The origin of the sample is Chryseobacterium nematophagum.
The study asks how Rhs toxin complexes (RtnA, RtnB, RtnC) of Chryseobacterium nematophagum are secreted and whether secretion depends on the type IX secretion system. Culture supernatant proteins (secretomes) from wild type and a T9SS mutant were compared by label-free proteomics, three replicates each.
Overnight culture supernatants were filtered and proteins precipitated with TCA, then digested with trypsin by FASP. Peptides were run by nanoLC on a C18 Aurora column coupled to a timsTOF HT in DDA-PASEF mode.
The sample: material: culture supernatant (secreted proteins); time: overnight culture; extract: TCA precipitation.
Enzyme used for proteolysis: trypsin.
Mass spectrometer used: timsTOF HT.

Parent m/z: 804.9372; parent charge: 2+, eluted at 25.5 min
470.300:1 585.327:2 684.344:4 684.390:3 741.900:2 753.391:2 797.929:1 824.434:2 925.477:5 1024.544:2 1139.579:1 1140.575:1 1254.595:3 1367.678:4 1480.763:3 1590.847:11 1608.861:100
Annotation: 753.391 is y6; 824.434 is y7; 925.477 is y8; 1024.544 is y9; 1139.579 is y10; 1254.595 is y11; 1367.678 is y12; 684.344 is y12++; 1480.763 is y13; 470.300 is b4; 585.327 is b5; 684.390 is b6; 1608.861 is prec; 1140.575 is y10 M+1
Likeliest peptide: KILDDVTANYNSKK
ID confidence: 99%
Other contenders: nothing close
Molecular formula: C70H117N19O24
Theoretical neutral mass: 1607.8519 Da
Backbone bonds with an ion: 8 of 13
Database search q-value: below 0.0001
From protein: Outer membrane lipoprotein carrier protein LolA (D1631_10595, A0A3M7LB71)
Position in protein: 32-45
Species: Chryseobacterium nematophagum
Measured neutral mass: 1607.860 Da
Stretches of unproven order: N9-K14